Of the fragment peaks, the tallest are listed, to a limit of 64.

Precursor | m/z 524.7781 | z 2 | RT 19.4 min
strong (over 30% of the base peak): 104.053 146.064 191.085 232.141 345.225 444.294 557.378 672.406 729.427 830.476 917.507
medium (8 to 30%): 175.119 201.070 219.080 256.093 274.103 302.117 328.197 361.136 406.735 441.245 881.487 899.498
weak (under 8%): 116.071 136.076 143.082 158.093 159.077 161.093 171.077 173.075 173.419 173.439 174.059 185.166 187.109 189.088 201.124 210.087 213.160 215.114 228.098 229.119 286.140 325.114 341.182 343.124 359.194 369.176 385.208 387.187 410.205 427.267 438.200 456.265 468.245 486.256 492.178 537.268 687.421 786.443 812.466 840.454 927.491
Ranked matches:
  MSTGDIVIGR [firm, 99%]
Modifications: none
Calculated monoisotopic mass: 1047.5383 Da
Share of listed intensity explained: 84%
Measured neutral mass: 1047.542 Da
Cleavage: one end was not made by the enzyme
Order taken from the database: none
Annotated peaks:
104.053 → immonium M
158.093 → y1-NH3
159.077 → int(TG)
161.093 → int(ST-CO)
171.077 → int(ST-H2O)
175.119 → y1
185.166 → int(IV-CO)
189.088 → int(ST)
191.085 → a2
201.070 → b2-H2O
201.124 → int(DI-CO)
213.160 → int(IV)
215.114 → y2-NH3
219.080 → b2
229.119 → int(DI)
232.141 → y2
256.093 → int(TGD-H2O)
274.103 → int(TGD)
286.140 → int(GDI)
302.117 → b3-H2O
328.197 → y3-NH3
345.225 → y3
361.136 → int(STGD)
385.208 → int(GDIV)
387.187 → int(TGDI)
406.735 → y8-H2O^2+
427.267 → y4-NH3
444.294 → y4
492.178 → b5
557.378 → y5
672.406 → y6
729.427 → y7
812.466 → y8-H2O
830.476 → y8
899.498 → y9-H2O
917.507 → y9

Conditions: Origin (species): Arabidopsis thaliana. Experimental condition: strain: T87 cell line; material: cultured cells; genotype: stably expressing 3xFLAG-10xHis-NRPE1 and GFP; extract: anti-FLAG affinity purified Pol V complex; medium: JPL3 medium. Proteolysis was carried out with trypsin. Data were collected with HCD fragmentation on Q Exactive.